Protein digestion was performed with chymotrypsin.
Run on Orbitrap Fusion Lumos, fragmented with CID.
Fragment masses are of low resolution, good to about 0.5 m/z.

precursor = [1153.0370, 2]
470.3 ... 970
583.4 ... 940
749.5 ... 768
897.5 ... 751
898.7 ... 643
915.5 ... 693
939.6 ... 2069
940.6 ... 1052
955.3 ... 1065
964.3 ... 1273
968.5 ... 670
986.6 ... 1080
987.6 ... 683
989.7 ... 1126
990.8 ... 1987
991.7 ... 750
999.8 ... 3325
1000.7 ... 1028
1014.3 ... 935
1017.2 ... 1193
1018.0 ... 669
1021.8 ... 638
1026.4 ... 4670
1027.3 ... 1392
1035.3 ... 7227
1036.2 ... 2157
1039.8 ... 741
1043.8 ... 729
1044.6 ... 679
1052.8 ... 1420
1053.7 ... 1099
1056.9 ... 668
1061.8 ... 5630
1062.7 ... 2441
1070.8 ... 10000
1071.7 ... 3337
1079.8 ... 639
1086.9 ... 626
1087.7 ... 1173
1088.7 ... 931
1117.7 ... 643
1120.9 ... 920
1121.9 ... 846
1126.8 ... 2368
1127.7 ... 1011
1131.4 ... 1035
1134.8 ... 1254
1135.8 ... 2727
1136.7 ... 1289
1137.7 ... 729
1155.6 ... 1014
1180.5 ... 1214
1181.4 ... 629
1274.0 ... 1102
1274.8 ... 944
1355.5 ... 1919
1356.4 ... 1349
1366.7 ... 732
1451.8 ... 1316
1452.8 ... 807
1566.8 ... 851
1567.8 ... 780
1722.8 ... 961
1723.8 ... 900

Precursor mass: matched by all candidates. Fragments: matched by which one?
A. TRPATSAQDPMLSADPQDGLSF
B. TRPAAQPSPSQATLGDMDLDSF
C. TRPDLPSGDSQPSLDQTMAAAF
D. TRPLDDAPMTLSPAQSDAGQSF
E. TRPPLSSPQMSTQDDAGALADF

C, which is TRPDLPSGDSQPSLDQTMAAAF. Count the b and y ions that match: 4 for A, 3 for B, 13 for C, 5 for D and 3 for E.

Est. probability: 99%
Peak identities: 470.3 b(4), 583.4 b(5), 749.5 b(7)-H2O, 939.6 b(9), 940.6 b(9) 13C, 964.3 b(18)^2, 999.8 b(19)^2, 1026.4 b(10), 1027.3 b(10) 13C, 1035.3 b(20)^2, 1061.8 b(21)-H2O^2, 1070.8 b(21)^2, 1366.7 y(13), 1451.8 b(14), 1452.8 b(14) 13C, 1566.8 b(15), 1567.8 b(15) 13C, 1722.8 y(17), 1723.8 y(17) 13C